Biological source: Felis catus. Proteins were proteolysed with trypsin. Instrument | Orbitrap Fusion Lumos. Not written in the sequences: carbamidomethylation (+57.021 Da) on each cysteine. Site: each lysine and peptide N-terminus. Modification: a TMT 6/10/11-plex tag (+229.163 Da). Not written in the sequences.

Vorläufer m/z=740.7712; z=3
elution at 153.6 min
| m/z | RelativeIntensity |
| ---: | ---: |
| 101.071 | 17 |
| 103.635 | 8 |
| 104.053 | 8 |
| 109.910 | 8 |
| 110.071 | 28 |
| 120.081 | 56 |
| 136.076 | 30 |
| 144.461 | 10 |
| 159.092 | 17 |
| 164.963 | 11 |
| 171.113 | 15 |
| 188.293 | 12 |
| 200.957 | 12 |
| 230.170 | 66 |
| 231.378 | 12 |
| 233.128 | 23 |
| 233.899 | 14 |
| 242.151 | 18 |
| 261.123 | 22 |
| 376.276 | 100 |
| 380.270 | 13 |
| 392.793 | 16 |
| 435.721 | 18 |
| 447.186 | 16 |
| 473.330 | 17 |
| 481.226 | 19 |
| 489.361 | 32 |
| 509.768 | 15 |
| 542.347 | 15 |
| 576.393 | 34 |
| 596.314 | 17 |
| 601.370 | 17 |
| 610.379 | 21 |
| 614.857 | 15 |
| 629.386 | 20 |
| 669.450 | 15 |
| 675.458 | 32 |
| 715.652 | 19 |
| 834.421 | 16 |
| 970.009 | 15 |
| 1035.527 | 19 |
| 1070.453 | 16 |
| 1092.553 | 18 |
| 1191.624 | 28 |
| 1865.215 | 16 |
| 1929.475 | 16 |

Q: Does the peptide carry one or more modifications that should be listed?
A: None.

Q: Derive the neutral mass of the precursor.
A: 2219.292 Da, from (m/z − 1.00728) × 3.

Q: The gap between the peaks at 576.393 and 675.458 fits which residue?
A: A residue mass of 99.068, that of valine (V), matches the observed gap of 99.065.

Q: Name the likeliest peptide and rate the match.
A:
#1 AAAVSSGFDGVIQLVSLK, probability 0.99

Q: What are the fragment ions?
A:
m/z 101.071: Imm-Q
m/z 120.081: Imm-F
m/z 230.170: cleaved tag
m/z 242.151: internal AAV
m/z 376.276: y1
m/z 489.361: y2
m/z 542.347: b4
m/z 576.393: y3
m/z 629.386: b5
m/z 675.458: y4
m/z 1035.527: b9
m/z 1092.553: b10
m/z 1191.624: b11

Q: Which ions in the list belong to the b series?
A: b4, b5, b9, b10 and b11.